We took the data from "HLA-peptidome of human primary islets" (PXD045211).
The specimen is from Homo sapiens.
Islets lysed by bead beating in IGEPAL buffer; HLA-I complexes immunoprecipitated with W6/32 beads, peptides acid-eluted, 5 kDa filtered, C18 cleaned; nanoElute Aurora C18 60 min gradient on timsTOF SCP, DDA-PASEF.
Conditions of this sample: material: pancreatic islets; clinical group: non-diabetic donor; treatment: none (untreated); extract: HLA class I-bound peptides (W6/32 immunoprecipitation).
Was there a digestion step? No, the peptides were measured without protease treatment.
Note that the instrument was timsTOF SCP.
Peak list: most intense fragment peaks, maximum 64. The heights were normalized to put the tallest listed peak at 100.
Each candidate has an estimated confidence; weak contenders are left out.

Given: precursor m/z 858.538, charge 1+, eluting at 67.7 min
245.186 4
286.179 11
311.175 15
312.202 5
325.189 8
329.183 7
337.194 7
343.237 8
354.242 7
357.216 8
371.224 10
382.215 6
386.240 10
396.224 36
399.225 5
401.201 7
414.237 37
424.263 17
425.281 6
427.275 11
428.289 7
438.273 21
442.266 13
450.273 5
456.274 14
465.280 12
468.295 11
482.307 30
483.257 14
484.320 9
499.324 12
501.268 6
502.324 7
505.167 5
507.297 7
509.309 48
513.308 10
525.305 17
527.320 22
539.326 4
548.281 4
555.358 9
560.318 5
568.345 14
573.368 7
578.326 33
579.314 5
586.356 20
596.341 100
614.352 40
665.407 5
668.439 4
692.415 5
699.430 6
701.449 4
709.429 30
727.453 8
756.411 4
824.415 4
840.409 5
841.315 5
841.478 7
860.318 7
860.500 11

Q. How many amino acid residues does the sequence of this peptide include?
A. Residues: 9.

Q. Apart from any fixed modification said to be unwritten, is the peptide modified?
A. Nope.

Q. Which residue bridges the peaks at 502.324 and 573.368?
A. That is a gap of 71.044, so it matches alanine (A) (residue mass 71.037).

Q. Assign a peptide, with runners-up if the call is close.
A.
* ATIAGLSLL	good, 85%
* AIATVASLL	speculative, 5%
* VSVQSLIL	speculative, 5%
The evidence is split between these peptides.

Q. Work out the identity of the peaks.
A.
- 245.186: y2
- 286.179: b3
- 329.183: int. AGLS
- 357.216: b4
- 386.240: a5
- 396.224: b5-18
- 414.237: b5
- 484.320: y5-18
- 499.324: a6
- 502.324: y5
- 509.309: b6-18
- 527.320: b6
- 555.358: y6-18
- 573.368: y6
- 586.356: a7
- 596.341: b7-18
- 614.352: b7
- 668.439: y7-18
- 709.429: b8-18
- 727.453: b8

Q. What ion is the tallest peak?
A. That's b7-18 at m/z 596.341, in other words the first 7 residues (ATIAGLS), charge 1+ after loss of water.

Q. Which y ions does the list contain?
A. y2, y5 and y6.

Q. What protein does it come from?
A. Alpha-ketoglutarate-dependent dioxygenase alkB homolog 7, mitochondrial (ALKBH7, Q9BT30), residues 130 to 138.